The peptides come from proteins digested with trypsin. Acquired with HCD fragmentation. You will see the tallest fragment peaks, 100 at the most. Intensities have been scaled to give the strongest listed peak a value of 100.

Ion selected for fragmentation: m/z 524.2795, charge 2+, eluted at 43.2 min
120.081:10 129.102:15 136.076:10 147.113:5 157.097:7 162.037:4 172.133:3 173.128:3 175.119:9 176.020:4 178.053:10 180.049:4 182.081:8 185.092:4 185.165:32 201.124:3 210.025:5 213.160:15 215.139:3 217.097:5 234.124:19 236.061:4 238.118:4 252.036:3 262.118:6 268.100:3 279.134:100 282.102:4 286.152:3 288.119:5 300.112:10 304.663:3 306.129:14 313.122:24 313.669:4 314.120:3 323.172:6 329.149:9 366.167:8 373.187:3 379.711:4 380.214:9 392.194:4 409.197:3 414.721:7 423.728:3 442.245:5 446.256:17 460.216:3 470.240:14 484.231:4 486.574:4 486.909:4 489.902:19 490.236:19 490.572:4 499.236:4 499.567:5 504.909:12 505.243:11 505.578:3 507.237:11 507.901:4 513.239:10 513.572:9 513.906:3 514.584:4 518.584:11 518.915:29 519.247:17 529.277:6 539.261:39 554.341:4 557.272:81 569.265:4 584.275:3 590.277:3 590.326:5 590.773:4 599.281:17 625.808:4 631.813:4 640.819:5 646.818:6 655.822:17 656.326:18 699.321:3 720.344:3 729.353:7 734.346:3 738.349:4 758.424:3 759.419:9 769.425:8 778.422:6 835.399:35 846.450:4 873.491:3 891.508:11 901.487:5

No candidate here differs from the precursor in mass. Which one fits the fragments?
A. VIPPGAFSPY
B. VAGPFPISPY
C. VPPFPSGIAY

VIPPGAFSPY, listed as A.

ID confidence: very strong, 99%
Ion assignments: 120.08 F immonium, 136.08 Y immonium, 182.08 y1, 185.17 a2, 213.16 b2, 279.13 y2, 323.17 int(PPGA), 366.17 y3, 373.19 int(PGAF), 460.22 int(PGAFS), 470.24 int(PPGAF), 513.24 y4, 557.27 int(PPGAFS), 584.28 y5, 738.35 y7, 769.43 b8, 835.40 y8